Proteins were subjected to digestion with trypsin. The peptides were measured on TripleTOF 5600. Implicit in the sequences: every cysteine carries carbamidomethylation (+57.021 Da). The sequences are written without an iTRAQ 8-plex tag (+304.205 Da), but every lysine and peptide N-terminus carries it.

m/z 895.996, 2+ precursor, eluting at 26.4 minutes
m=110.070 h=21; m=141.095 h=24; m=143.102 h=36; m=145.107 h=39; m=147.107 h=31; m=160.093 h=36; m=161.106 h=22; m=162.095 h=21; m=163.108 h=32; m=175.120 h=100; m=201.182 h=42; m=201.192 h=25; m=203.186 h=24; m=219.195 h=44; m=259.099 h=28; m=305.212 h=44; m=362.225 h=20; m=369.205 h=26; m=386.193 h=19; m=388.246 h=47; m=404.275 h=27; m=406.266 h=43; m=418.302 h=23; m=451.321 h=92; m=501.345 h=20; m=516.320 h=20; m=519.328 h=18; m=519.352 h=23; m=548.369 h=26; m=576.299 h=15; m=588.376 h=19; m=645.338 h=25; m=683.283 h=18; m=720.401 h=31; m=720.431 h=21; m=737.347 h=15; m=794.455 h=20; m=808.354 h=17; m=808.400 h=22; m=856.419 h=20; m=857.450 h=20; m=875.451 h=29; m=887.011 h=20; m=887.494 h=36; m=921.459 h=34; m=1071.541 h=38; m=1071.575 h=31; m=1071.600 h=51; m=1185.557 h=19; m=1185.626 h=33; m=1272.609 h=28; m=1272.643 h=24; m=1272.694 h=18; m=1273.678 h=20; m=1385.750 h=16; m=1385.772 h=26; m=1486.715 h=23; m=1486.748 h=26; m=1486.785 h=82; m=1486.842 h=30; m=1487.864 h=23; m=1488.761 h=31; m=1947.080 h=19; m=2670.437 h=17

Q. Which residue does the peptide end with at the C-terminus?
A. R = arginine.

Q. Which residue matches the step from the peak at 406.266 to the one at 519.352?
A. Taking the difference yields 113.086, in agreement with leucine or isoleucine (L/I), residue mass 113.084.

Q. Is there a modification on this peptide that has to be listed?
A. No.

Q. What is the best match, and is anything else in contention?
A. TISNPVTEEIIDR (secure)

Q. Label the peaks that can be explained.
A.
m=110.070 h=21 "unassigned"; m=141.095 h=24 "unassigned"; m=143.102 h=36 "unassigned"; m=145.107 h=39 "unassigned"; m=147.107 h=31 "unassigned"; m=160.093 h=36 "unassigned"; m=161.106 h=22 "unassigned"; m=162.095 h=21 "unassigned"; m=163.108 h=32 "unassigned"; m=175.120 h=100 "y1"; m=201.182 h=42 "unassigned"; m=201.192 h=25 "unassigned"; m=203.186 h=24 "unassigned"; m=219.195 h=44 "unassigned"; m=259.099 h=28 "unassigned"; m=305.212 h=44 "unassigned"; m=362.225 h=20 "unassigned"; m=369.205 h=26 "unassigned"; m=386.193 h=19 "unassigned"; m=388.246 h=47 "unassigned"; m=404.275 h=27 "unassigned"; m=406.266 h=43 "b1"; m=418.302 h=23 "unassigned"; m=451.321 h=92 "unassigned"; m=501.345 h=20 "b2-H2O"; m=516.320 h=20 "y4"; m=519.328 h=18 "unassigned"; m=519.352 h=23 "b2"; m=548.369 h=26 "unassigned"; m=576.299 h=15 "unassigned"; m=588.376 h=19 "b3-H2O"; m=645.338 h=25 "unassigned"; m=683.283 h=18 "unassigned"; m=720.401 h=31 "unassigned"; m=720.431 h=21 "b4"; m=737.347 h=15 "unassigned"; m=794.455 h=20 "unassigned"; m=808.354 h=17 "unassigned"; m=808.400 h=22 "unassigned"; m=856.419 h=20 "unassigned"; m=857.450 h=20 "y7-H2O"; m=875.451 h=29 "y7"; m=887.011 h=20 "precursor-H2O^2+"; m=887.494 h=36 "precursor-NH3^2+"; m=921.459 h=34 "unassigned"; m=1071.541 h=38 "unassigned"; m=1071.575 h=31 "y9"; m=1071.600 h=51 "unassigned"; m=1185.557 h=19 "unassigned"; m=1185.626 h=33 "y10"; m=1272.609 h=28 "unassigned"; m=1272.643 h=24 "y11"; m=1272.694 h=18 "unassigned"; m=1273.678 h=20 "unassigned"; m=1385.750 h=16 "y12"; m=1385.772 h=26 "unassigned"; m=1486.715 h=23 "unassigned"; m=1486.748 h=26 "unassigned"; m=1486.785 h=82 "unassigned"; m=1486.842 h=30 "unassigned"; m=1487.864 h=23 "unassigned"; m=1488.761 h=31 "unassigned"; m=1947.080 h=19 "unassigned"; m=2670.437 h=17 "unassigned"

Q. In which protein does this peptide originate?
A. Eukaryotic translation initiation factor 5B (Ahy_A09g041678, A0A445BDH9), residues 757 to 769.

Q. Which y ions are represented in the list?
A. y1, y4, y7, y9, y10, y11 and y12.

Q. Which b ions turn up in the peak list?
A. b1, b2 and b4.

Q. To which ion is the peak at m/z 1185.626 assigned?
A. The signal at m/z 1185.626 is annotated y10: the last 10 residues (NPVTEEIIDR), charge 1+.